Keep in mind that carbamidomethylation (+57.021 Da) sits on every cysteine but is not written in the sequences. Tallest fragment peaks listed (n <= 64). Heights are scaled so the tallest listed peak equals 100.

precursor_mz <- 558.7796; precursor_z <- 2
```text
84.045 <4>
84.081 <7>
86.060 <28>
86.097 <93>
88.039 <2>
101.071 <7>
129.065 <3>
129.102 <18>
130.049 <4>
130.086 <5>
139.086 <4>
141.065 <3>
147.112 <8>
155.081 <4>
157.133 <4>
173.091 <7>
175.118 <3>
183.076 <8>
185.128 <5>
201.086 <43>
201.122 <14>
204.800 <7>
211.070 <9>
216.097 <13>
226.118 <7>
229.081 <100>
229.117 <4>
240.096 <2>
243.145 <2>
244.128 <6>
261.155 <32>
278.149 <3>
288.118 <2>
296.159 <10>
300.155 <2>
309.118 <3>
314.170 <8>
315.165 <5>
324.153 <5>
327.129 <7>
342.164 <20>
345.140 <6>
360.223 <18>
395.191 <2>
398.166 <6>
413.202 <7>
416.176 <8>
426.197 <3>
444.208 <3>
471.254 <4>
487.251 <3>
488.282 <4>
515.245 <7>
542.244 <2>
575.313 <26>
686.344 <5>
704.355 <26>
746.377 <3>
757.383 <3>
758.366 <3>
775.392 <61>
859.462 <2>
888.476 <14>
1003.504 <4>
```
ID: (ac)-ADIAESQVNK
ID confidence: moderate, 80%
Other candidates: none found
Marked peaks:
mz,ion
147.112,y1
261.155,y2
360.223,y3
488.282,y4
575.313,y5
704.355,y6
775.392,y7
888.476,y8
1003.504,y9
229.081,b2
342.164,b3
413.202,b4
542.244,b5
129.102,y1-H2O
130.086,y1-NH3
243.145,y2-H2O
244.128,y2-NH3
471.254,y4-NH3
686.344,y6-H2O
757.383,y7-H2O
758.366,y7-NH3
211.070,b2-H2O
324.153,b3-H2O
395.191,b4-H2O
86.060,a1
201.086,a2
314.170,a3
157.133,internal-IA-CO
185.128,internal-IA
201.122,internal-DI-CO
216.097,internal-SQ
229.117,internal-DI
288.118,internal-AES
300.155,internal-DIA
315.165,internal-SQV
327.129,internal-ESQ-H2O
345.140,internal-ESQ
416.176,internal-AESQ
444.208,internal-ESQV
84.045,immonium E-H2O
84.081,immonium K-NH3
86.097,immonium L/I
88.039,immonium D
101.071,immonium Q

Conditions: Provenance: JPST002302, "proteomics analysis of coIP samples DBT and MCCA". The material is from Mus musculus. Recorded for this sample: genotype: wild type; treatment: anti-MCCA antibody pull-down. Enzymatic digestion was performed using trypsin. Run on Q Exactive, fragmented with HCD.